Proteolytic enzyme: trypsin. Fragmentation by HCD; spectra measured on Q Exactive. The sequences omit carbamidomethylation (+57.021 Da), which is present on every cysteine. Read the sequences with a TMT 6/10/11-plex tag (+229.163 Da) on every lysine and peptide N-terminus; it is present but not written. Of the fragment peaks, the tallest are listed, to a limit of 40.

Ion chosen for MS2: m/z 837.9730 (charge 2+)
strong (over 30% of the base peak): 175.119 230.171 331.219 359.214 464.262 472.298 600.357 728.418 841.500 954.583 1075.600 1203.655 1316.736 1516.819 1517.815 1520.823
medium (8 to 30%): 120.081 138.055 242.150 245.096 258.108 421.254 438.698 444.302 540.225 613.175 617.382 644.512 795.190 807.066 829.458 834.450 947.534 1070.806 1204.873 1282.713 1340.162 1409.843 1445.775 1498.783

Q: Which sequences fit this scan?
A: ELQQLLQEAFAR
Probability correct: 99%

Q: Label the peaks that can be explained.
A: 359.214 = b1 | 230.171 = whole tag | 728.418 = b4 | 841.500 = b5 | 600.357 = b3 | 175.119 = y1 | 472.298 = b2 | 1316.736 = y11 | 331.219 = a1 | 464.262 = y4 | 954.583 = b6 | 1203.655 = y10 | 1075.600 = y9 | 947.534 = y8 | 120.081 = F immonium | 444.302 = a2 | 1282.713 = b9 | 242.150 = internal-LQ | 834.450 = y7 | 258.108 = internal-QE | 829.458 = precursor-NH3^2+

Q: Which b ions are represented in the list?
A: b1, b2, b3, b4, b5, b6 and b9.

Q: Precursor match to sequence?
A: The expected m/z is 837.9725, making the error +0.6 ppm.

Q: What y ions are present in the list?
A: y1, y4, y7, y8, y9, y10 and y11.

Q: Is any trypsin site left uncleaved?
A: It has none.